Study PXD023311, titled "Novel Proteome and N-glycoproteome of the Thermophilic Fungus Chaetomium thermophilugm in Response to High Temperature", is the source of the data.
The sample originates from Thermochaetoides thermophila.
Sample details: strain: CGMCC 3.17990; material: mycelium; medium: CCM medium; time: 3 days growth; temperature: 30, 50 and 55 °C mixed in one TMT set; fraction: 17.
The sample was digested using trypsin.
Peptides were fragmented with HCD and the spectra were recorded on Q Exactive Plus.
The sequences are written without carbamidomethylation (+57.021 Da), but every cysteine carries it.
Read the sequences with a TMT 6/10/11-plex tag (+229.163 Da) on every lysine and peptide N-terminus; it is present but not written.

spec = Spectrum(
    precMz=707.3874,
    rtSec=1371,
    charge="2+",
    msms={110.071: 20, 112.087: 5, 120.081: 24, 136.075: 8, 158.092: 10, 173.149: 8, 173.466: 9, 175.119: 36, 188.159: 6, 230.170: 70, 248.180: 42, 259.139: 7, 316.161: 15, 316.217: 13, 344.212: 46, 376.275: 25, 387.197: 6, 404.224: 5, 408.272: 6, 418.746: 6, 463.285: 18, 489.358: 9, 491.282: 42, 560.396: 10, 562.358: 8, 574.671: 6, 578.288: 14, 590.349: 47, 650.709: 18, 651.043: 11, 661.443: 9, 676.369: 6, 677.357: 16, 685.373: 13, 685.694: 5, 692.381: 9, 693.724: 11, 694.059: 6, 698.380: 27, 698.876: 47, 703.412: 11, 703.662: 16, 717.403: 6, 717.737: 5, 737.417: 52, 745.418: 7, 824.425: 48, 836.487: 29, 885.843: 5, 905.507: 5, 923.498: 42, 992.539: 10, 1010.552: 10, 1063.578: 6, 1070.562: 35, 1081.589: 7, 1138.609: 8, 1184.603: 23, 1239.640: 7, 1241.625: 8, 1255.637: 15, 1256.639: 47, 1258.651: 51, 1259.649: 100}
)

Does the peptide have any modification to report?
No, nothing to report.

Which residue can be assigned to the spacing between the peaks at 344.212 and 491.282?
Observed difference: 147.070. Matching residue: phenylalanine (F). Residue mass: 147.068.

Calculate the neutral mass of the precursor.
With 1.00728 as the proton mass, (m/z − 1.00728) × 2 = 1412.760 Da.

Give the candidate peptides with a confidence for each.
NFVFVSSAGTR
Posterior probability: 99%

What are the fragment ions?
112.087 is immonium R-NH3 | 120.081 is immonium F | 158.092 is y1-NH3 | 175.119 is y1 | 230.170 is tag ion | 259.139 is y2-NH3 | 316.161 is y3-NH3 | 316.217 is a1 | 344.212 is b1 | 387.197 is y4-NH3 | 404.224 is y4 | 463.285 is a2 | 491.282 is b2 | 562.358 is a3 | 578.288 is y6 | 590.349 is b3 | 677.357 is y7 | 698.380 is parent-H2O²⁺ | 698.876 is parent-NH3²⁺ | 737.417 is b4 | 824.425 is y8 | 836.487 is b5 | 905.507 is b6-H2O | 923.498 is y9 | 992.539 is b7-H2O | 1010.552 is b7 | 1063.578 is b8-H2O | 1070.562 is y10 | 1081.589 is b8 | 1138.609 is b9